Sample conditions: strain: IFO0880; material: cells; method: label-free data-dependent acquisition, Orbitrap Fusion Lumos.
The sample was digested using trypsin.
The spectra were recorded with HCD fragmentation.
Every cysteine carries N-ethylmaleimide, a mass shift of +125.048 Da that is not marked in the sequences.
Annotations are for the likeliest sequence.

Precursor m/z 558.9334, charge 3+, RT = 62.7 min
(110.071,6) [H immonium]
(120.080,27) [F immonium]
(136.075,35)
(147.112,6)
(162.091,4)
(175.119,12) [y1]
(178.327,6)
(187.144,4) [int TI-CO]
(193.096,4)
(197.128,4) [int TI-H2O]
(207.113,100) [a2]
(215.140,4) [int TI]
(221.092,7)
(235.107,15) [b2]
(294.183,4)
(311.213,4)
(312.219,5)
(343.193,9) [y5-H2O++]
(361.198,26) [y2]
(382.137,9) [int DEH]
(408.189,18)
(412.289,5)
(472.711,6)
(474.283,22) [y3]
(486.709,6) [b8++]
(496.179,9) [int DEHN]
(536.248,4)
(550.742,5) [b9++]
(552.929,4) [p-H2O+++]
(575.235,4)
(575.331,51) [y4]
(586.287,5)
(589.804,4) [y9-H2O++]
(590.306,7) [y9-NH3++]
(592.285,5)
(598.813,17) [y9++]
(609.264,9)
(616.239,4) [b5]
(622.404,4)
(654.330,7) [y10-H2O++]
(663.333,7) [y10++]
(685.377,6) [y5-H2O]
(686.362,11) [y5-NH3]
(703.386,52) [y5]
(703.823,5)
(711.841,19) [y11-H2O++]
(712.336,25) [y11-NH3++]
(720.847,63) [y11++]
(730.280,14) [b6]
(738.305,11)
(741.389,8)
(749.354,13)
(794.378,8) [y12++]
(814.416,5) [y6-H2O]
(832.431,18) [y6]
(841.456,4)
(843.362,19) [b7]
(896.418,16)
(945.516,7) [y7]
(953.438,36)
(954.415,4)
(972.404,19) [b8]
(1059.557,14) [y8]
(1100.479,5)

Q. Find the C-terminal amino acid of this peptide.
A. Arginine, R.

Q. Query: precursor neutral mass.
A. It is 1673.778 Da, since (m/z − 1.00728) × 3 gives that value.

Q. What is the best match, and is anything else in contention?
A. {"SFDEHNLEQTIWR": "secure"}

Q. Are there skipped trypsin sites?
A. Zero missed sites.